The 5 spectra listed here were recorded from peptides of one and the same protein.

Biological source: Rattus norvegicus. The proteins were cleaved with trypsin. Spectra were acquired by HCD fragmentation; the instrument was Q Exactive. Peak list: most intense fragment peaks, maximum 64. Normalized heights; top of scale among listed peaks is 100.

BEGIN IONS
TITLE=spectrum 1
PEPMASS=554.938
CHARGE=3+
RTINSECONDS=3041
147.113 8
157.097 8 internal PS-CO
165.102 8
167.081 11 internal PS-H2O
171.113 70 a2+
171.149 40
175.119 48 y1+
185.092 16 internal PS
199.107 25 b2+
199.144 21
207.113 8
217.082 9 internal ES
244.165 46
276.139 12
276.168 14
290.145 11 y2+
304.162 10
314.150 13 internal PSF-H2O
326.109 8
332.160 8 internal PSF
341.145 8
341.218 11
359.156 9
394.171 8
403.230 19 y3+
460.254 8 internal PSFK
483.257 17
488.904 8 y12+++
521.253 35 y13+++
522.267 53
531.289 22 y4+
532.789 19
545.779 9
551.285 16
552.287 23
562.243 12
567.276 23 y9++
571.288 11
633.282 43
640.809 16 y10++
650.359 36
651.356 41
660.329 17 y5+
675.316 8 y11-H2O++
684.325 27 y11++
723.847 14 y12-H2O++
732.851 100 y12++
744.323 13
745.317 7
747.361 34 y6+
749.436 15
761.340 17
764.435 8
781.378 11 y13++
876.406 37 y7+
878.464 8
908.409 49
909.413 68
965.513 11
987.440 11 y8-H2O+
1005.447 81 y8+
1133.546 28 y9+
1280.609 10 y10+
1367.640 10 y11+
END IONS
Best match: TPPSFKEESEQIDR (very strong, 99%)

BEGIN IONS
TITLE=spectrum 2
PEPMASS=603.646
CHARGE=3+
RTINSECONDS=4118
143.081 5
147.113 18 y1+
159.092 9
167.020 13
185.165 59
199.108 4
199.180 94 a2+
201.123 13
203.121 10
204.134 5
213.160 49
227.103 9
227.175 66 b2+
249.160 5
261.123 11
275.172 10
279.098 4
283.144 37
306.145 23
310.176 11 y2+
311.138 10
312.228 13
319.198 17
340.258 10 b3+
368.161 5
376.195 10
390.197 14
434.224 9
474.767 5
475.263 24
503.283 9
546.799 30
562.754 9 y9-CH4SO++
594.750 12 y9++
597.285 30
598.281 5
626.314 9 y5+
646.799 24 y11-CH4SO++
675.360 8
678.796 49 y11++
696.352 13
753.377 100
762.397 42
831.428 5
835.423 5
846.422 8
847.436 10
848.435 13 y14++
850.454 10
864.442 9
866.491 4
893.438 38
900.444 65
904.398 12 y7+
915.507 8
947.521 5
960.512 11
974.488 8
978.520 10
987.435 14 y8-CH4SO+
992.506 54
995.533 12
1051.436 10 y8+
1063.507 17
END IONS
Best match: LILLPAHM[Oxidation]YDTTNYK (very strong, 99%)
Another precursor seems to contribute: VIVMSATLDAGK, charge 2, m/z 602.83; its peaks: y2+ (204.134), b2+ (213.160), y3+ (275.172), b3+ (312.228), y4+ (390.197), y5+ (503.283), y8+ (762.397), y9+ (893.438), y10+ (992.506)

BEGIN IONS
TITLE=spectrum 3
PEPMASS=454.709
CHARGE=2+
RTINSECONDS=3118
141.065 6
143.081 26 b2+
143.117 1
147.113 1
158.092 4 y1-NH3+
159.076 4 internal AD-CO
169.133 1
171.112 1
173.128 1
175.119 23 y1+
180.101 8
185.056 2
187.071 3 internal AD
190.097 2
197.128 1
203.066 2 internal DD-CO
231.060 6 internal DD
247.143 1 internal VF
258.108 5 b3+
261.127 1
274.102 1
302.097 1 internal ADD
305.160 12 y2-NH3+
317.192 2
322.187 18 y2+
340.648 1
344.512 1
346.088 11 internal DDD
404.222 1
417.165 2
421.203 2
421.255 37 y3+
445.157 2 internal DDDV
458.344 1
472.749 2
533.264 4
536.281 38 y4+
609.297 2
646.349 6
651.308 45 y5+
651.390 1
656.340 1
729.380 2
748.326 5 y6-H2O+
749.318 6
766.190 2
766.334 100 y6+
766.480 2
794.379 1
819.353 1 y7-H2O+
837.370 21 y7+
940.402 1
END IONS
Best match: AADDDVFR (very strong, 99%)

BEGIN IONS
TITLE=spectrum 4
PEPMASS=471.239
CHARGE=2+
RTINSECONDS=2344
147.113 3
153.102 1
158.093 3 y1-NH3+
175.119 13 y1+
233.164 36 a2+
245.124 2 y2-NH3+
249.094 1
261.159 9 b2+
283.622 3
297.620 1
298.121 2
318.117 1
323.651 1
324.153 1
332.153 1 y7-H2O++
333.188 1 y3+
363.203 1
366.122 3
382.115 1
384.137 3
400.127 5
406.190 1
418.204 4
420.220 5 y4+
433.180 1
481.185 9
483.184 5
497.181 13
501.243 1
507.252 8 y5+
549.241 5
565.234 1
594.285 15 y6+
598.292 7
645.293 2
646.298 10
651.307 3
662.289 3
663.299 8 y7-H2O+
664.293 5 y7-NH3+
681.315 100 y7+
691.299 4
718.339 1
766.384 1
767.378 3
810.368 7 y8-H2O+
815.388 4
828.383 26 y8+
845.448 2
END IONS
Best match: IFSSSSASR (very strong, 99%)
Another precursor seems to contribute: HM[Oxidation]DPPPAPMQDR, charge 3, m/z 469.88; its peaks: b3+ (400.127), y3+ (418.204), b4+ (497.181), y4+ (549.241), y5+ (646.298)

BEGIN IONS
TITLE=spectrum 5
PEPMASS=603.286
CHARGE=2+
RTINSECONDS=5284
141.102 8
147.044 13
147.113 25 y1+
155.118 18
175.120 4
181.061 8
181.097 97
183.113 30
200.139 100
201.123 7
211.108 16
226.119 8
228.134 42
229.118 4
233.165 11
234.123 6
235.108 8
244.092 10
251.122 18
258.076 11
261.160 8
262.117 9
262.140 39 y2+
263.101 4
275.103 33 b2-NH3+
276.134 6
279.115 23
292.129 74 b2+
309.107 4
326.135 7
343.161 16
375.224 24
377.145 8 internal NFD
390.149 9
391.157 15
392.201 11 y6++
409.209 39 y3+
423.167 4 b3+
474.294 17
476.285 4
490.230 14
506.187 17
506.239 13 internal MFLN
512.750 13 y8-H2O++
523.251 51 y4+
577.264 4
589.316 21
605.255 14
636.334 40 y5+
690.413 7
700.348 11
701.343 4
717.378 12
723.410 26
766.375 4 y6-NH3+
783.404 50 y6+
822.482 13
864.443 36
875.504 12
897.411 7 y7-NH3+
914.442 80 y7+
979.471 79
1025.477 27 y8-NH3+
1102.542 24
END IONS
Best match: YQMFLNFDK (very strong, 99%)
Another precursor seems to contribute: NLDFQDVLDK, charge 2, m/z 603.81; its peaks: b2+ (228.134), b3+ (343.161), y3+ (375.224), y4+ (474.294), b4+ (490.230), y5+ (589.316), y6+ (717.378), y7+ (864.443), y8+ (979.471)

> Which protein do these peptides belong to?
Senataxin (Setx, A0A8I5ZYQ6).